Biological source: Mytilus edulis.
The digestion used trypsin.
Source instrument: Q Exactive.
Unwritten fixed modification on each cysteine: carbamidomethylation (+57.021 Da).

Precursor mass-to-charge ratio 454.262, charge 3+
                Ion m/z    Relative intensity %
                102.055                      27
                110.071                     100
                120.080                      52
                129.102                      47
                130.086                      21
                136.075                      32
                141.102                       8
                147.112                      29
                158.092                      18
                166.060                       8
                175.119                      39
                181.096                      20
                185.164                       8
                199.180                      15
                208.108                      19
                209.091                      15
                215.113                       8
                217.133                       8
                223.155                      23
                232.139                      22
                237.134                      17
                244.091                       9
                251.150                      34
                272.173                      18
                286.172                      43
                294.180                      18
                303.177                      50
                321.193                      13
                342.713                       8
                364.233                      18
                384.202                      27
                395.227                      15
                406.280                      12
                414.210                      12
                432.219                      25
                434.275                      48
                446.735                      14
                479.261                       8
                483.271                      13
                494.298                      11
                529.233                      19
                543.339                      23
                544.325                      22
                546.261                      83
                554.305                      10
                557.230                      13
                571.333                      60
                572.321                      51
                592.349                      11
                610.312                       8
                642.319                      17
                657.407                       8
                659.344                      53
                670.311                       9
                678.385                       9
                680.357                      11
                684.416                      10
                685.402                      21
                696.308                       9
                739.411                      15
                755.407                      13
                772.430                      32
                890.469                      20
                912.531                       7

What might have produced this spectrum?
QPLLHLLNEAGR
Assignment confidence: 99%

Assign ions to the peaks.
{"E immonium": 102.055, "H immonium": 110.071, "y1-NH3+": 158.092, "y1+": 175.119, "b2-H2O+": 208.108, "b2-NH3+": 209.091, "y2-NH3+": 215.113, "internal LH-CO": 223.155, "y2+": 232.139, "internal NE": 244.091, "internal LH": 251.150, "b5-H2O++": 286.172, "y3+": 303.177, "b3-H2O+": 321.193, "b6-H2O++": 342.713, "internal LLH": 364.233, "y4-H2O+": 414.210, "y4+": 432.219, "b4-H2O+": 434.275, "y8-NH3++": 446.735, "y5-NH3+": 529.233, "y5+": 546.261, "b5-H2O+": 571.333, "b5-NH3+": 572.321, "y6-NH3+": 642.319, "y6+": 659.344, "b6-H2O+": 684.416, "b6-NH3+": 685.402, "y7-NH3+": 755.407, "y7+": 772.430, "b8-NH3+": 912.531}
Likely interfering peptide: VHFVAEGEVTFK [z=3] - y1+ 147.112, b2+ 237.134, y2+ 294.180, b3+ 384.202, y3+ 395.227, b4+ 483.271, y4+ 494.298, b5+ 554.305, y6+ 680.357